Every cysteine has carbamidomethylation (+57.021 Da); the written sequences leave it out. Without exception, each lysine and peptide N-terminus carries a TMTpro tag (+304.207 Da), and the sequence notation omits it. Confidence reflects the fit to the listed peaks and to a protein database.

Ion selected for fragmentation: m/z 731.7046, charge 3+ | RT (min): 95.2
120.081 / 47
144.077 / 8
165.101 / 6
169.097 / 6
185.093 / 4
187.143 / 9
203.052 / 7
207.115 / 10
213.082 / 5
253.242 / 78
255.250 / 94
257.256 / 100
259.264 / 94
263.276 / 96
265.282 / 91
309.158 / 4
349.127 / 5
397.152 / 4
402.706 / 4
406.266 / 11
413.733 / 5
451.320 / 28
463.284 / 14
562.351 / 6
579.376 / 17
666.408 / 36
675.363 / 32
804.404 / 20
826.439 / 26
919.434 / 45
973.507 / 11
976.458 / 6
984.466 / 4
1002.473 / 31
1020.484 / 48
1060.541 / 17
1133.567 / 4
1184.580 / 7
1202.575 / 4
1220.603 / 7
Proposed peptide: TGPDEDTISFCSQK, secure
Formula: C81[13C]14H151N19[15N]4O33S
Monoisotopic mass: 2192.0916 Da
Explained intensity: 39%
Measured neutral mass: 2192.092 Da
Stretches of unproven order: P3-D4
Matched peaks: 120.081 [imm F] | 406.266 [b1+] | 451.320 [y1+] | 463.284 [b2+] | 562.351 [y2-NH3+] | 579.376 [y2+] | 666.408 [y3+] | 675.363 [b4+] | 804.404 [b5+] | 826.439 [y4+] | 919.434 [b6+] | 973.507 [y5+] | 1002.473 [b7-H2O+] | 1020.484 [b7+] | 1060.541 [y6+] | 1133.567 [b8+] | 1202.575 [b9-H2O+] | 1220.603 [b9+]

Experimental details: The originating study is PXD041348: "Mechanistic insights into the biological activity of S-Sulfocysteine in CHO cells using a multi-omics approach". Source organism: Cricetulus griseus. The sample: run type: fraction series; strain: CHO-K1 GS; material: cells; extract: tryptic peptides, high pH reversed-phase fraction; fraction: fraction 2. Peptides were generated by digestion with trypsin. MS instrument: timsTOF Pro.